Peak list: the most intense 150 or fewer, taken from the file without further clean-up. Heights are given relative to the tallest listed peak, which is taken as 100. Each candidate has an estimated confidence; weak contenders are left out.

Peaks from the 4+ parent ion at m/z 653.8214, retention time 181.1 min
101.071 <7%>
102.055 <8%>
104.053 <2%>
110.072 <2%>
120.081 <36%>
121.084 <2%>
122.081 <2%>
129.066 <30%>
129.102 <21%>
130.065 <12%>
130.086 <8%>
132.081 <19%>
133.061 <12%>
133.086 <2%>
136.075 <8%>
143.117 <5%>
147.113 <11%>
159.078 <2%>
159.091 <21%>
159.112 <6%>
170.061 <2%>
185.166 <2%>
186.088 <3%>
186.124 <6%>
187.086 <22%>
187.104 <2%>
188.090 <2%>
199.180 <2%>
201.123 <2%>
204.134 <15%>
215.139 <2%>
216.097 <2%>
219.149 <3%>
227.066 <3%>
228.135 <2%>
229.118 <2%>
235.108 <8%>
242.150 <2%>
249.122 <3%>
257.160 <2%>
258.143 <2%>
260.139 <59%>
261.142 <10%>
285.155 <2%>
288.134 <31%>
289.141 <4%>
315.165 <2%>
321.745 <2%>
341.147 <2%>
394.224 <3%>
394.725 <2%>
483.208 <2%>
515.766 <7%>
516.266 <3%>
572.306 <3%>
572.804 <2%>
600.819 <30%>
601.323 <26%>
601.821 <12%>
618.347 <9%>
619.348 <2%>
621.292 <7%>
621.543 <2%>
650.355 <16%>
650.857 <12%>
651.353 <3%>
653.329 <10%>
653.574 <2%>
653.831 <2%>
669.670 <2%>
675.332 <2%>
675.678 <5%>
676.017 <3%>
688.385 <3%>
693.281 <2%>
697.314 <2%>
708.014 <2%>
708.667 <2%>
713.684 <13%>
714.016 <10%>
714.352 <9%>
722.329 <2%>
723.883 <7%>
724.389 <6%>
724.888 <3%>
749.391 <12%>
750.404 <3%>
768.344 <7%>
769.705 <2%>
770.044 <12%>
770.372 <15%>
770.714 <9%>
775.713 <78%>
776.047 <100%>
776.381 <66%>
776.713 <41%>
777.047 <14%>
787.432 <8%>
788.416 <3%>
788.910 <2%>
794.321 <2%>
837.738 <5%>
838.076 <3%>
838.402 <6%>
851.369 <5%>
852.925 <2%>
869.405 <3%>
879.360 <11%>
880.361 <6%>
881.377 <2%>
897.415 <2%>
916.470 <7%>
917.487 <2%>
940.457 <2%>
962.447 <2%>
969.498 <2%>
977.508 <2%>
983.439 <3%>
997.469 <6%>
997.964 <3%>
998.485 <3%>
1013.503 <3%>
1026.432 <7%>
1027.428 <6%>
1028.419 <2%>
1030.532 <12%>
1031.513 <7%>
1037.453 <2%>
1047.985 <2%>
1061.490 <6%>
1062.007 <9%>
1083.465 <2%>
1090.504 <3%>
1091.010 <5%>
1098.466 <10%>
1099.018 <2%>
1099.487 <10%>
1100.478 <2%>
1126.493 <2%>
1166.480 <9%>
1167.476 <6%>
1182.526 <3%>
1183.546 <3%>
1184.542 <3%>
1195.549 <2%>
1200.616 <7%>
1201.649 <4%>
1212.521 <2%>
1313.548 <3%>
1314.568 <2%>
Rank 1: TWWDRYEEFVGLNEVREAQGK (confidence 99%)
Modifications: none | Formula: C118H170N32O36 | Explained intensity: 64% | Protein match: Mitochondrial potassium channel (CCDC51, Q96ER9) | Location: 81-101 | Organism: Homo sapiens | Precursor neutral mass: 2611.256 Da | Order not fixed by the main ion series: R5-Y6, R16-Q19
Ion assignments: imm Q at 101.071 | imm E at 102.055 | imm F at 120.081 | imm F iso1 at 121.084 | y1-H2O at 129.102 | y1-NH3 at 130.086 | imm Y at 136.075 | y1 at 147.113 | imm W at 159.091 | internal QG at 186.088 | y2-H2O at 186.124 | y2-NH3 at 187.104 | internal EV-CO at 201.123 | y2 at 204.134 | internal LN at 228.135 | internal EV at 229.118 | a2 at 260.139 | a2 iso1 at 261.142 | internal GLN at 285.155 | b2 at 288.134 | y3-NH3 at 315.165 | y7++ at 394.224 | y7++ iso1 at 394.725 | y9++ at 515.766 | y9++ iso1 at 516.266 | y10++ at 572.306 | y10++ iso1 at 572.804 | y11++ at 600.819 | y11++ iso1 at 601.323 | y11++ iso2 at 601.821 | y12++ at 650.355 | y12++ iso1 at 650.857 | y12++ iso2 at 651.353 | y17+++ at 675.332 | y6 at 688.385 | y18+++ at 713.684 | y18+++ iso1 at 714.016 | y18+++ iso2 at 714.352 | y13++ at 723.883 | y13++ iso1 at 724.389 | y13++ iso2 at 724.888 | y19+++ at 775.713 | y19+++ iso1 at 776.047 | y19+++ iso2 at 776.381 | y19+++ iso3 at 776.713 | y7 at 787.432 | y14++ at 788.416 | y14++ iso1 at 788.910 | y20+++ at 837.738 | y20+++ iso1 at 838.076 | y15++ at 852.925 | y8 at 916.470 | y9-NH3 at 1013.503 | y9 at 1030.532 | b7 at 1037.453 | b8 at 1166.480 | b8 iso1 at 1167.476 | y11 at 1200.616 | b9 at 1313.548

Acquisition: The sample under study is from Homo sapiens. The sample: method: Q Exactive, LC-MS/MS. Proteins were digested with trypsin. Dissociation method: HCD.